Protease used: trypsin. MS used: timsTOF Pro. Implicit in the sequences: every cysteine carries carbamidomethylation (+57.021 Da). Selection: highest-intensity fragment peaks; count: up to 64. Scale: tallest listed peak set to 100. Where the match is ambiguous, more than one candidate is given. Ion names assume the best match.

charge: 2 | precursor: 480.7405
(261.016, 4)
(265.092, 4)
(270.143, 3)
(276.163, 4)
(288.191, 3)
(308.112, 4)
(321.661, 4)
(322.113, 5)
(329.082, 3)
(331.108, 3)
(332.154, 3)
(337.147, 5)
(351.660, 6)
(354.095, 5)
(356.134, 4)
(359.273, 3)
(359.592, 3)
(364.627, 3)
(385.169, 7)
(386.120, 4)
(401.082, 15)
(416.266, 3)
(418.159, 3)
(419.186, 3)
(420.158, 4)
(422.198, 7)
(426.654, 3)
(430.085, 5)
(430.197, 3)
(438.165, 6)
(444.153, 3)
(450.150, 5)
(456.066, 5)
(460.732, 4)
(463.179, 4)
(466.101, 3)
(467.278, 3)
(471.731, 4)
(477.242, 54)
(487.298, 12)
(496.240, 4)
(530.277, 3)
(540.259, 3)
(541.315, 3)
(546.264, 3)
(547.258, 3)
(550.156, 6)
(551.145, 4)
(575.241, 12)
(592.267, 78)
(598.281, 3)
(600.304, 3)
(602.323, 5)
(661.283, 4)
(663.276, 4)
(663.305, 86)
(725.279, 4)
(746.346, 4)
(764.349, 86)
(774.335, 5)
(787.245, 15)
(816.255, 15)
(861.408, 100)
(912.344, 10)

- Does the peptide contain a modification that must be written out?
  Yes, record deamidation on N5.

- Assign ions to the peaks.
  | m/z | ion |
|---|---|
| 276.163 | y2 +TR |
| 477.242 | y5 +GGS |
| 592.267 | y6 +N[Deamidated] |
| 663.305 | y7 +A |
| 332.154 | y7²⁺ |
| 764.349 | y8 +T |
| 861.408 | y9 +P |
| 598.281 | b7 |
| 575.241 | y6-NH3 |
| 746.346 | y8-H2O |
| 422.198 | y9-H2O²⁺ |
| 471.731 | prec-H2O²⁺ |
| 270.143 | PTA internal |
| 385.169 | PTAN[Deamidated] internal |

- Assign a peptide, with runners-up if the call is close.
  VPTAN[Deamidated]GGSTR (secure)